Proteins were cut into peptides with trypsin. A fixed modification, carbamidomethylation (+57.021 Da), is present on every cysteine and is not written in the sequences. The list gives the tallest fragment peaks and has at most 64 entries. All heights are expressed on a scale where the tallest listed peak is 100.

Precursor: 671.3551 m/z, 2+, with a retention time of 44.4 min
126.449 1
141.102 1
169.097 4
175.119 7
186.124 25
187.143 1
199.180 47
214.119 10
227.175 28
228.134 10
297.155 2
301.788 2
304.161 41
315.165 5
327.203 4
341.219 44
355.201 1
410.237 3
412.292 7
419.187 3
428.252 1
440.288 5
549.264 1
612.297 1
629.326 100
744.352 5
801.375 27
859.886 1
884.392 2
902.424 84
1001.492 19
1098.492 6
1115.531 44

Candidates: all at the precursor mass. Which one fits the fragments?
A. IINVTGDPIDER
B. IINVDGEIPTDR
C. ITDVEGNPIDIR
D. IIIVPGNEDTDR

Option: A; peptide: IINVTGDPIDER. Matched b and y ions stand at 12 for A, 7 for B, 1 for C and 3 for D.

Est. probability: 99%
Ions assigned:
y(1)	175.119
y(2)	304.161
y(3)	419.187
y(5)	629.326
y(6)	744.352
y(7)	801.375
y(8)	902.424
y(9)	1001.492
y(10)	1115.531
b(2)	227.175
b(3)	341.219
b(4)	440.288
y(5)-NH3	612.297
y(10)-H2O 2+	549.264
a(2)	199.180
a(4)	412.292
int NV-CO	186.124
int NV	214.119
int IN	228.134
int NVT-H2O	297.155
int NVT	315.165
int INV	327.203
int INVT	428.252